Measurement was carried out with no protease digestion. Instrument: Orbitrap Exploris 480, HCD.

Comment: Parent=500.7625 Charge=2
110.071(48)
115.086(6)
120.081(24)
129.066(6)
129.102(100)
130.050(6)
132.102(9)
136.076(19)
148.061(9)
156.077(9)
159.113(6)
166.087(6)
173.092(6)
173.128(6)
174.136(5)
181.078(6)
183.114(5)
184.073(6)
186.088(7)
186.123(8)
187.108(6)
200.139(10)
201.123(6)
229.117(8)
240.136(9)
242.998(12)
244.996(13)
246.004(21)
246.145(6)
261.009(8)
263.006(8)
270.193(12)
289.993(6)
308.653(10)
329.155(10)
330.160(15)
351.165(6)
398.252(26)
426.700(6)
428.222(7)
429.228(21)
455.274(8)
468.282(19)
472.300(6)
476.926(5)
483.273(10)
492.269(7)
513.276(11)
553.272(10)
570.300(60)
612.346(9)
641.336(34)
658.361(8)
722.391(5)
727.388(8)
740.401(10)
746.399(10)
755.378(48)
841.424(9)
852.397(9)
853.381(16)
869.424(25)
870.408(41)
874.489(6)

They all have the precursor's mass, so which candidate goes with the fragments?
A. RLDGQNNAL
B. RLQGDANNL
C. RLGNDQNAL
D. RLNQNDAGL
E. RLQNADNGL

Option B, RLQGDANNL. Count the b and y ions that match: 4 for A, 9 for B, 3 for C, 3 for D and 4 for E.

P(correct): 99%
Peak assignments:
132.10 → y1
229.12 → y2-NH3
246.15 → y2
270.19 → b2
398.25 → b3
426.70 → b8-NH3++
455.27 → b4
553.27 → b5-NH3
570.30 → b5
641.34 → b6
727.39 → a7
755.38 → b7
841.42 → a8
852.40 → b8-NH3
869.42 → b8